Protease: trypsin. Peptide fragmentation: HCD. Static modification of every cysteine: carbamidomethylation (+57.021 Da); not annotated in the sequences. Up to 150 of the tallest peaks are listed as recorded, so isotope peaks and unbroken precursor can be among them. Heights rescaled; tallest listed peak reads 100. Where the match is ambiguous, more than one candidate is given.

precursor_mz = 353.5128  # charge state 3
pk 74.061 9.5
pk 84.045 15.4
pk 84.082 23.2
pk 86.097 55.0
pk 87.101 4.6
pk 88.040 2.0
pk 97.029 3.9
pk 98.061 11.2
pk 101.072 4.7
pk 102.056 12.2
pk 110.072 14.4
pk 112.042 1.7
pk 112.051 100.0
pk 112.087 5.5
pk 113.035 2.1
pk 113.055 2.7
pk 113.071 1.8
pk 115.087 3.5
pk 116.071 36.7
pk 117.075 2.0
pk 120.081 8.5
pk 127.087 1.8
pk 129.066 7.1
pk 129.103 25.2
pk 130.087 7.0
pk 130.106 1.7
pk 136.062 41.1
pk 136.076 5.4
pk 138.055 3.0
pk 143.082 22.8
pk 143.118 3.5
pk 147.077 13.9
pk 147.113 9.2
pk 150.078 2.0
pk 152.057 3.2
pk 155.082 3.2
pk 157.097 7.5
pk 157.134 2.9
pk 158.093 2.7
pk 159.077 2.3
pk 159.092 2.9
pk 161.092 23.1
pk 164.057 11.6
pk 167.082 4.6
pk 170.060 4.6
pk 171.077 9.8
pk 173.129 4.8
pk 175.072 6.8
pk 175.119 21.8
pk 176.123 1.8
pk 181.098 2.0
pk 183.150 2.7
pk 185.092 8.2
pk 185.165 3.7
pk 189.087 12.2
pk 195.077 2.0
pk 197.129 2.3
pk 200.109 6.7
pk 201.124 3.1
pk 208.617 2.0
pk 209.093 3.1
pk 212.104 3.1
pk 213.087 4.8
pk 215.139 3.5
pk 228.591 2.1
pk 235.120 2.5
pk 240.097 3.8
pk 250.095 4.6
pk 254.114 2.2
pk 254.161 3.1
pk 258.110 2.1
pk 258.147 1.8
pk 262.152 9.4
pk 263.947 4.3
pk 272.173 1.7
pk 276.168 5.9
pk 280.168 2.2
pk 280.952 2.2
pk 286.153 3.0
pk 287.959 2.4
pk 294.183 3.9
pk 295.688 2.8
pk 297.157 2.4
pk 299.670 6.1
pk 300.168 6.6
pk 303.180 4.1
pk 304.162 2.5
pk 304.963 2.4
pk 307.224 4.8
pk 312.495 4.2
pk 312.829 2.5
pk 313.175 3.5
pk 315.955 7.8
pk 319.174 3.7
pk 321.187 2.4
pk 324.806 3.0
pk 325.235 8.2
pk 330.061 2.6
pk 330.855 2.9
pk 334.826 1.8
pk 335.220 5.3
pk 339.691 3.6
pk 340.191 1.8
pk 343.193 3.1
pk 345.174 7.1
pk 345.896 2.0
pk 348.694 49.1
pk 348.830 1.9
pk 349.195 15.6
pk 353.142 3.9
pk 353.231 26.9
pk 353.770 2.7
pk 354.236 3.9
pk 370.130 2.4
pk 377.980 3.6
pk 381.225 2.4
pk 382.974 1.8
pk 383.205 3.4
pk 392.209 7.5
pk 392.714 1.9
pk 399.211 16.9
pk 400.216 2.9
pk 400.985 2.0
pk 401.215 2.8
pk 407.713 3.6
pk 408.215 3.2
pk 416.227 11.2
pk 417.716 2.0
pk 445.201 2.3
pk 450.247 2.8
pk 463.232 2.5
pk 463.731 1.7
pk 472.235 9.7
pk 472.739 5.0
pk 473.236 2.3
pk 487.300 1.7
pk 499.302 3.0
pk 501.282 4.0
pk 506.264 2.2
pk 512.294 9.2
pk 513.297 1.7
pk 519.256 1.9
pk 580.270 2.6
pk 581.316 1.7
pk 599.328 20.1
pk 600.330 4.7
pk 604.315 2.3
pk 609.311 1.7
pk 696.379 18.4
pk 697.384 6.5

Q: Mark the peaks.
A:
imm T	74.061
imm L/I	86.097
imm L/I+i	87.101
imm H	110.072
imm R-NH3	112.087
y1-NH3	158.093
a2	161.092
b2-H2O	171.077
y1	175.119
y1+i	176.123
b2	189.087
y3^2	200.109
b3-H2O	258.110
y2	262.152
y5^2	300.168
y6-H2O^2	339.691
y6-H2O^2+i	340.191
y6^2	348.694
y6^2+i	349.195
y7-H2O^2	383.205
y7^2	392.209
y7^2+i	392.714
y3	399.211
y3+i	400.216
y4	512.294
y4+i	513.297
y5-H2O	581.316
y5	599.328
y5+i	600.330
y6	696.379
y6+i	697.384

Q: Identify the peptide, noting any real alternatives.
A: STSSPSLHSR
How sure: 99%
Alternative assignments: none